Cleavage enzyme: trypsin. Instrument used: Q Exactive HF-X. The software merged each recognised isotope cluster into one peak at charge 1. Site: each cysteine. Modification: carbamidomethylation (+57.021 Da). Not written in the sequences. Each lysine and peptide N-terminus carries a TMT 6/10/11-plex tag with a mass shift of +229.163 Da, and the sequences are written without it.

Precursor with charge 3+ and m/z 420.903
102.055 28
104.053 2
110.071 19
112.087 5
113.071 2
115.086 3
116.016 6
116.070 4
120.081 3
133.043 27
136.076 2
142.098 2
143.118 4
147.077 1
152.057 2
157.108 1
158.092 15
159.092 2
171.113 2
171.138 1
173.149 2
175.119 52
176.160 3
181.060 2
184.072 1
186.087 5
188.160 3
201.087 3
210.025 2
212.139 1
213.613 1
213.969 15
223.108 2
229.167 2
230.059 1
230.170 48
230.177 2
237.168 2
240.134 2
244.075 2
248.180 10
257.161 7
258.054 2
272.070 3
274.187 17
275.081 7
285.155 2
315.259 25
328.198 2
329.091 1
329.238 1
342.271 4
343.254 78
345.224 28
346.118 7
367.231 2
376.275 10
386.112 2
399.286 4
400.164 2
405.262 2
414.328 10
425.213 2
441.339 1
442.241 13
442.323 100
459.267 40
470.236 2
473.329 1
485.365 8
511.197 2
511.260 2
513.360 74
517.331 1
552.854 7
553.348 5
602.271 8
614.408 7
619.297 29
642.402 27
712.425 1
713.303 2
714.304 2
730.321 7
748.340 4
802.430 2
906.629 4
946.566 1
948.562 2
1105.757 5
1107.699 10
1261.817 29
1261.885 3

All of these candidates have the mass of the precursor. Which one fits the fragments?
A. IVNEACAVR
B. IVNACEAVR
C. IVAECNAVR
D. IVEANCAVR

Final answer: C, IVAECNAVR. b and y ions that find a matching peak: 5 for A, 5 for B, 11 for C and 7 for D.

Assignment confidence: very high
Peak labels: 102.055 E immonium, 112.087 R-NH3 immonium, 133.043 C(cam) immonium, 143.118 int. VA-CO, 157.108 y1-H2O, 158.092 y1-NH3, 171.113 int. VA, 175.119 y1, 186.087 int. NA, 201.087 int. AE, 230.170 whole tag, 257.161 y2-NH3, 274.187 y2, 275.081 int. CN, 285.155 int. NAV, 315.259 a1, 328.198 y3-NH3, 343.254 b1, 345.224 y3, 346.118 int. CNA, 414.328 a2, 442.241 y4-NH3, 442.323 b2, 459.267 y4, 485.365 a3, 513.360 b3, 602.271 y5-NH3, 614.408 a4, 619.297 y5, 642.402 b4, 748.340 y6, 802.430 b5